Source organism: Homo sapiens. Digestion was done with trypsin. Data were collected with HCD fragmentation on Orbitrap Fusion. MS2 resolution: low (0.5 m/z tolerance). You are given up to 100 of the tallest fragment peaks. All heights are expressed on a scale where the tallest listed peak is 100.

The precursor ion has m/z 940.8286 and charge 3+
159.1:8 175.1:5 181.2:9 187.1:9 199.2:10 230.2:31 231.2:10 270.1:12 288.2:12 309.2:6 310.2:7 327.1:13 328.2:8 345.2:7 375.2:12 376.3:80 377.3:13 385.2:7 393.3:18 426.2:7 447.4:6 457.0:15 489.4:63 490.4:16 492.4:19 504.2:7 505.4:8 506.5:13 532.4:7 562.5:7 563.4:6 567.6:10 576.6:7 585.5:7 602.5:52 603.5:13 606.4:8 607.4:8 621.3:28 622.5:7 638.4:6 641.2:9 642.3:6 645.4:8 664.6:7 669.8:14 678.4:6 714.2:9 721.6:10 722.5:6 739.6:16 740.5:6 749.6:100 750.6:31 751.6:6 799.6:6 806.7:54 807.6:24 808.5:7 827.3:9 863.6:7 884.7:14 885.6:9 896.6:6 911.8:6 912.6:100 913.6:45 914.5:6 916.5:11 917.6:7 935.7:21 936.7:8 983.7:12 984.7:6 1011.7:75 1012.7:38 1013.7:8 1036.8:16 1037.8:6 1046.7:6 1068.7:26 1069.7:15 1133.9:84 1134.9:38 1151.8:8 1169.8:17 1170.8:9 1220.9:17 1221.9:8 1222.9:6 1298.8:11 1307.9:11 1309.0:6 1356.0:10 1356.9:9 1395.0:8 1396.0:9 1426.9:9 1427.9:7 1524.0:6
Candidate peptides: {"(+229.16)-YVEQYVGTEGASSSPTEGFLLK(+229.16)": "near certain, 99%"}
Modified residues: a TMT 6/10/11-plex tag on the N-terminus and a TMT 6/10/11-plex tag on K22
Chemical formula: C122[13C]8H200N26[15N]2O41
Monoisotopic mass: 2819.4635 Da
Share of listed intensity explained: 68%
Backbone bonds with an ion: 17 of 21
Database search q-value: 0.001
Protein: Paired amphipathic helix protein Sin3b (SIN3B, O75182)
Taxon: Homo sapiens
Observed mass: 2819.464 Da
Residues the ladder does not order: Q4-Y5, G10-A11, P15-T16, G18-F19
Fragment assignments: {"y1": 376.3, "y2": 489.4, "y3": 602.5, "y5": 806.7, "y6": 935.7, "y8": 1133.9, "y8++": 567.6, "y9": 1220.9, "y10": 1307.9, "y11": 1395.0, "b1": 393.3, "b2": 492.4, "b3": 621.3, "b5": 912.6, "b5++": 457.0, "b6": 1011.7, "b6++": 506.5, "b7": 1068.7, "b8": 1169.8, "b9": 1298.8, "b11": 1426.9, "b11++": 714.2, "y16-H2O++": 896.6, "b8-H2O": 1151.8, "a6": 983.7, "b4 or y4": 749.6, "y1 isotope": 377.3, "y2 isotope": 490.4, "y3 isotope": 603.5, "b3 isotope": 622.5, "y5 isotope": 807.6, "b5 isotope": 913.6, "y6 isotope": 936.7, "b6 isotope": 1012.7, "b7 isotope": 1069.7, "y8 isotope": 1134.9, "b8 isotope": 1170.8, "y9 isotope": 1221.9, "y10 isotope": 1309.0, "b11 isotope": 1427.9}